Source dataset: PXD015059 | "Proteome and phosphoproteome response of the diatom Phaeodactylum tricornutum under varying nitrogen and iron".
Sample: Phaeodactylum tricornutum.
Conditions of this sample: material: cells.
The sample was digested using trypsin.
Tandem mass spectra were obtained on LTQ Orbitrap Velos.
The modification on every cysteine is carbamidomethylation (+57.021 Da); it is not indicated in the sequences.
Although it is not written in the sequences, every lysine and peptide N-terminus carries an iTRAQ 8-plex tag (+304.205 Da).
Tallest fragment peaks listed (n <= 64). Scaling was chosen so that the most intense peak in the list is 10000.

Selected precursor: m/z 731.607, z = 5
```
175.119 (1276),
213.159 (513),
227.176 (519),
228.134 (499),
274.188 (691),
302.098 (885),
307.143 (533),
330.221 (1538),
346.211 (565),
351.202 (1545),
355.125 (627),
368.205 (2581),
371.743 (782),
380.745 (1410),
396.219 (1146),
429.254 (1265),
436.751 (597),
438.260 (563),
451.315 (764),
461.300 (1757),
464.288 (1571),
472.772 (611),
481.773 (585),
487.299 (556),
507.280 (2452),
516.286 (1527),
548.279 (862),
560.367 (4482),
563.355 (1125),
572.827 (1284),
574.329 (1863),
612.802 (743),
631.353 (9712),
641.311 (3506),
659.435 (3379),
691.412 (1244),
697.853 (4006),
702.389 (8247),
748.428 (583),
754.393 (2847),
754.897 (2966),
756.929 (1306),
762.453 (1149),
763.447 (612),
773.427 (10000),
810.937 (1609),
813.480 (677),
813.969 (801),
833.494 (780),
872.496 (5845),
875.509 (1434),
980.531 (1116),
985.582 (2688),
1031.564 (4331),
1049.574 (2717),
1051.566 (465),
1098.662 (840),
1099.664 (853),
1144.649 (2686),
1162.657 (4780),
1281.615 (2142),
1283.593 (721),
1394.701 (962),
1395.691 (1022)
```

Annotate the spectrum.
| m/z | ion |
|---|---|
| 175.119 | y(1) +R |
| 274.188 | y(2) +V |
| 487.299 | y(4) +NV |
| 574.329 | y(5) +S |
| 631.353 | y(6) +G |
| 702.389 | y(7) +A |
| 773.427 | y(8) +A |
| 872.496 | y(9) +V |
| 436.751 | y(9)^2 |
| 985.582 | y(10) +L |
| 1098.662 | y(11) +L |
| 756.929 | y(15)^2 |
| 461.300 | b(2) +GV |
| 560.367 | b(3) +V |
| 659.435 | b(4) +V |
| 875.509 | b(6) +TD |
| 1049.574 | b(8) +SS |
| 1162.657 | b(9) +I |
| 1031.564 | b(8)-H2O |
| 1144.649 | b(9)-H2O |
| 213.159 | internal-VI |
| 227.176 | internal-LL |
| 228.134 | internal-VQ |
| 302.098 | internal-DEG |
| 351.202 | internal-PPGV |
| 464.288 | internal-PPGVI |
| 563.355 | internal-PPGVIV |
| 1099.664 | y(11) iso1 |

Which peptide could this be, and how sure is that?
GVVVTDSSIPPGVIVQAAM[Oxidation]DEGLLLVAAGSNVVR [0.99]

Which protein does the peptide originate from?
acetylornithine transaminase (PHATRDRAFT_50577, B7GEJ6), residues 408 to 441.